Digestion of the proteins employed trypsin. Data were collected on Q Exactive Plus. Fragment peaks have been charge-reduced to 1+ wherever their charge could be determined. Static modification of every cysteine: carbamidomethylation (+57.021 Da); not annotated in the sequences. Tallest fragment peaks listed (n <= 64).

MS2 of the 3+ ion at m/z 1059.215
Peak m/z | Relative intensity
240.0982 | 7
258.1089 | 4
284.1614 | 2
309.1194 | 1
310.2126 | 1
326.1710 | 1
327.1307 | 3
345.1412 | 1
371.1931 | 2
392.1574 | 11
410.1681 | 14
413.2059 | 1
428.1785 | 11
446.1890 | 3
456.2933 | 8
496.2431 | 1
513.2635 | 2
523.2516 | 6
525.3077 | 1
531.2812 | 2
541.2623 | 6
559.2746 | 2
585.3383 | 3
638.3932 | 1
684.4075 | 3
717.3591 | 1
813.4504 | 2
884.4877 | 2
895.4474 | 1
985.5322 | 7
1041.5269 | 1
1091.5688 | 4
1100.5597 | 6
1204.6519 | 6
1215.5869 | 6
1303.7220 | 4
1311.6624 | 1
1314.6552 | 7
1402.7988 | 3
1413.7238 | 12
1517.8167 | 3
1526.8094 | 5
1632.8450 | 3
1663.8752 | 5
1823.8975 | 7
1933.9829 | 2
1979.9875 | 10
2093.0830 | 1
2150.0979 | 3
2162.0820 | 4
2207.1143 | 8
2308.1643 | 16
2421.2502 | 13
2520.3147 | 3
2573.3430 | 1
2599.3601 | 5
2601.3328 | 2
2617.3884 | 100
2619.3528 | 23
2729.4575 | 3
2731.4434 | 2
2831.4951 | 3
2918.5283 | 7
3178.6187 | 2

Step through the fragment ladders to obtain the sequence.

The uncharged mass of the precursor at m/z 1059.215 (3+) is 3174.623 Da.

y series, read from the C-terminus, beginning at water plus a proton (19.018):
y 456.2933: +437.2755 = an unassigned stretch
y 585.3383: +129.0450 = E
y 684.4075: +99.0692 = V
y 813.4504: +129.0429 = E
y 884.4877: +71.0373 = A
y 985.5322: +101.0445 = T
y 1100.5597: +115.0275 = D
y 1215.5869: +115.0272 = D
y 1314.6552: +99.0683 = V
y 1413.7238: +99.0686 = V
y 1526.8094: +113.0856 = L/I
y 1663.8752: +137.0658 = H
y 1823.8975: +160.0223 = C(+57.02)
y 1979.9875: +156.0900 = a gap that may be R, or G + V (this step gives no order)
y 2093.0830: +113.0955 = L/I
y 2150.0979: +57.0149 = G
y 2207.1143: +57.0164 = G
y 2308.1643: +101.0500 = T
y 2421.2502: +113.0859 = L/I
y 2520.3147: +99.0645 = V
y 2831.4951: +311.1804 = an unassigned stretch
y 2918.5283: +87.0332 = S
From the final y ion to the full peptide (MH+): 257.10 = a gap that may be A + W, or C(+57.02) + P, or E + Q (this step gives no order)

Reading the b ions from the N-terminus, with a proton (1.007) as the start:
b2 258.1089: +257.1016 = a gap that may be A + W, or C(+57.02) + P, or E + Q (this step gives no order)
b3 345.1412: +87.0323 = S
b4 446.1890: +101.0478 = T
b5 559.2746: +113.0856 = L/I

Between the cleavages of b 559.2746 and y 2520.3147, by the precursor mass: 97.05 = P

Combined: [257.1016 Da]STLPVLTGGL[156.0900 Da]CHLVVDDTAEVE[437.2755 Da]. These steps give only the mass of each gap. Mass does not tell L from I, so L stands for either.

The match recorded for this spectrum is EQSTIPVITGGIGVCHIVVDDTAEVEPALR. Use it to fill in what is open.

257.1016: EQ, 257.101 by calculation
156.0900: GV, 156.090 by calculation
437.2755: PALR, 437.275 by calculation
Calculated mass 3174.623 Da; observed 3174.623 Da.

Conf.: secure
Annotated peaks: y(25) = 2617.39, y(22) = 2308.16, y(23) = 2421.25, y(13) = 1413.72, b(4)-H2O = 428.18, y(18) = 1979.99, y(21) = 2207.11, y(4) = 456.29, y(16) = 1823.90, b(2)-H2O = 240.10, y(12) = 1314.66, y(28) = 2918.53, y(9) = 985.53, b(5)-H2O = 541.26, y(11) = 1215.59, y(10) = 1100.56, y(25)-H2O = 2599.36, y(14) = 1526.81, y(15) = 1663.88, b(2) = 258.11, y(20) = 2150.10, y(24) = 2520.31, y(5) = 585.34, b(3)-H2O = 327.13, y(6) = 684.41, b(4) = 446.19, y(27) = 2831.50, b(5) = 559.27, a(5) = 531.28, y(7) = 813.45, y(8) = 884.49, internal-IPV = 310.21, internal-PVITGG = 525.31, b(3) = 345.14, y(19) = 2093.08, internal-VEP = 326.17